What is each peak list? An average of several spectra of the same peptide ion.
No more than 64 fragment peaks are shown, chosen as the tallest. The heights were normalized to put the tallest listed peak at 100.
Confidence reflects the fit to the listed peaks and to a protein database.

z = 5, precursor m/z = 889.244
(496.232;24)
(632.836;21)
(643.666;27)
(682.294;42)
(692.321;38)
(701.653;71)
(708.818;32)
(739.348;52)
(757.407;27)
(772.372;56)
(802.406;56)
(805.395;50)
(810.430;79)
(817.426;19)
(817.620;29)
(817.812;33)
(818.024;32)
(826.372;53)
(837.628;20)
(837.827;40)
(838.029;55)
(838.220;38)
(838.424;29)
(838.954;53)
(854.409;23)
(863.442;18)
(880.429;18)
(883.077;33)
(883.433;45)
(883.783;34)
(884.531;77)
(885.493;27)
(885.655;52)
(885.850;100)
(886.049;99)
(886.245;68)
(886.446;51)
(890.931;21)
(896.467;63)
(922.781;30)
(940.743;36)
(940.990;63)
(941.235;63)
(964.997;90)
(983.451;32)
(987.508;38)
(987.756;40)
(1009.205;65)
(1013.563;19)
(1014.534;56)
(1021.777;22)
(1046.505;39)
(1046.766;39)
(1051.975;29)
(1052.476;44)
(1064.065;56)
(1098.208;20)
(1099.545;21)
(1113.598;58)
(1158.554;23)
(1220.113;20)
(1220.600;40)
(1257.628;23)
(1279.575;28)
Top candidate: WATHGEPSEVN(+0.98)AHPHVSEHIVVVHN(+0.98)GIIENHEPLREELK (highly likely)
PTMs: deamidation on N11 and deamidation on N25 | Chemical formula: C196H297N57O62 | Matched intensity: 57% | Bonds covered: 18 of 38 | Protein: Glutamine--fructose-6-phosphate aminotransferase [isomerizing] (glmS, P17169) | Organism: Escherichia coli | Order not shown by the fragments: W1-A2, G5-E6, P7-H13, P14-H15, V16-H19, I27-E29, P33-K39
Matched peaks:
885.850,prec-NH3⁵⁺
886.049,prec-NH3⁵⁺ 13C
964.997,y16²⁺
810.430,y13²⁺
884.531,y7
886.245,prec-NH3⁵⁺ 13C2
1009.205,y26³⁺
896.467,y15²⁺
1113.598,y19²⁺
1014.534,y17²⁺
1064.065,y18²⁺
838.029,y37⁵⁺ 13C
838.954,y14²⁺
826.372,b15²⁺
885.655,prec-H2O⁵⁺
886.446,prec-NH3⁵⁺ 13C3
1052.476,b19²⁺
682.294,b6
837.827,y37⁵⁺
838.220,y37⁵⁺ 13C2
817.812,y36⁵⁺ 13C
818.024,y36⁵⁺ 13C2
922.781,b25³⁺
817.620,y36⁵⁺
838.424,y37⁵⁺ 13C3
643.666,y16³⁺
496.232,b4
1257.628,b23²⁺
1158.554,b21²⁺
632.836,y10²⁺
1098.208,b30³⁺
1013.563,y8

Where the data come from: Sample from Escherichia coli. Tandem mass spectra were obtained by HCD.